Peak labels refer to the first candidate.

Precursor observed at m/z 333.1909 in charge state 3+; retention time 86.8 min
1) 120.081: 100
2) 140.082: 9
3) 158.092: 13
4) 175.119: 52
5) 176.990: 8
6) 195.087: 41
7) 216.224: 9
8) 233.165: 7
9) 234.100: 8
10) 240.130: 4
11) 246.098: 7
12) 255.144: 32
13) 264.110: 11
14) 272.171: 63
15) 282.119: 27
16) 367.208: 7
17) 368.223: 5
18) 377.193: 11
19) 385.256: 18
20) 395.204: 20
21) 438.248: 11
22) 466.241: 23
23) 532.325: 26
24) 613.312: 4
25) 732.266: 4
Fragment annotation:
175.119  y1 +R
272.171  y2 +P
385.256  y3 +L
532.325  y4 +F
195.087  b2 +HG
282.119  b3 +S
395.204  b4 +L
466.241  b5 +A
613.312  b6 +F
158.092  y1-NH3
255.144  y2-NH3
264.110  b3-H2O
377.193  b4-H2O
367.208  a4
438.248  a5
120.081  Imm-F
Possible sequences:
1. HGSLAFLPR 0.99
Modifications: none; Elemental formula: C46H72N14O11; Precursor mass error: +0.4 ppm; Explained intensity: 88%; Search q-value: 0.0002; Measured neutral mass: 996.551 Da; Order taken from the database: H1-G2

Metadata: The sample is from Aspergillus fumigatus CEA10. Sample conditions: strain: CEA10; extract: SDS buffer extract. Cleavage enzyme: trypsin. Note that the instrument was Q Exactive HF.